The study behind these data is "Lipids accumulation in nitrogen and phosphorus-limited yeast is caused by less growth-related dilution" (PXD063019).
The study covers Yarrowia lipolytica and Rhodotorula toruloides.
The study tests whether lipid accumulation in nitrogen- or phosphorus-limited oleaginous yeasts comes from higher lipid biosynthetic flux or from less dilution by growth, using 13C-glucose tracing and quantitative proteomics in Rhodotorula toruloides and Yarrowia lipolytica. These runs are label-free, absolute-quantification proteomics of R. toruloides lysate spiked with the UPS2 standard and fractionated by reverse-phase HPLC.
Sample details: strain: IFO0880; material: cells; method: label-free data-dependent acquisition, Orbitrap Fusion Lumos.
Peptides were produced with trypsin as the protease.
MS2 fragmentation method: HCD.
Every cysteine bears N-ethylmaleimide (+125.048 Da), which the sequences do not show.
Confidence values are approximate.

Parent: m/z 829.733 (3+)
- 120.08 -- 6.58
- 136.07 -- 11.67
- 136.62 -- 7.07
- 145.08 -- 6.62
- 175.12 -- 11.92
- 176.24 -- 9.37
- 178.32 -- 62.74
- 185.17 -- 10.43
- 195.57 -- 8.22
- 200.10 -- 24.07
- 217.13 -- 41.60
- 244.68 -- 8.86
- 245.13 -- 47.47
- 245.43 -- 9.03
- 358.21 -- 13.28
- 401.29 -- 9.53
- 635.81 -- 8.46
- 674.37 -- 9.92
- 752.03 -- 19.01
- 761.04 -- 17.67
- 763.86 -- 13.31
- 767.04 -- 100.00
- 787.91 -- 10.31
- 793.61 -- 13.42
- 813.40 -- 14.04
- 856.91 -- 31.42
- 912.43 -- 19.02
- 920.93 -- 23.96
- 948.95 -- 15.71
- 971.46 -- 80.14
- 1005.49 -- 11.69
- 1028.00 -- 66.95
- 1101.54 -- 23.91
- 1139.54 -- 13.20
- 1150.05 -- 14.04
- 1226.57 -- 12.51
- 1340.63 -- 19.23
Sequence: not identified